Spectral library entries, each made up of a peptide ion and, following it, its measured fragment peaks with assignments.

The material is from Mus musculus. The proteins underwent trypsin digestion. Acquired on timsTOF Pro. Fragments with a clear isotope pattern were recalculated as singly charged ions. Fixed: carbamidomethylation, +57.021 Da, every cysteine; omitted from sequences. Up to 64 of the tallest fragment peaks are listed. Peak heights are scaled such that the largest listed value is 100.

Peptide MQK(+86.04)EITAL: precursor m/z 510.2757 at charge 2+
203.140 3 y2
235.107 1
260.101 2
302.148 2 b4^2
304.187 4 y3
316.185 1
326.173 2
336.184 3
340.152 2
353.252 2
357.182 2
391.699 2
404.773 2
409.212 4 b6^2
417.271 2 y4
422.715 3
427.213 2
430.734 2
434.257 3
455.213 3
457.266 6 K(+86.04)EI internal
474.238 17 b3
479.914 2
500.287 2
501.242 3
501.268 2 p-H2O^2
540.302 6
556.927 3
557.324 2
558.315 11 K(+86.04)EIT internal
567.323 2
568.296 4
585.269 6 b4-H2O
585.325 7 QK(+86.04)EI internal
586.249 4 b4-NH3
603.284 41 b4
638.347 4
640.361 3
651.331 5
668.365 4
674.329 5
677.351 3
687.364 8
689.368 7
699.363 5
716.366 47 b5
731.338 4
740.386 2
750.449 8
757.358 16
757.407 2
773.390 8
799.402 100 b6-H2O
801.387 9
817.412 42 b6
817.761 2
818.427 8
860.445 4
870.442 35 b7-H2O
888.454 27 b7
1021.600 14
1112.550 3
1351.995 1
Reliability: 90%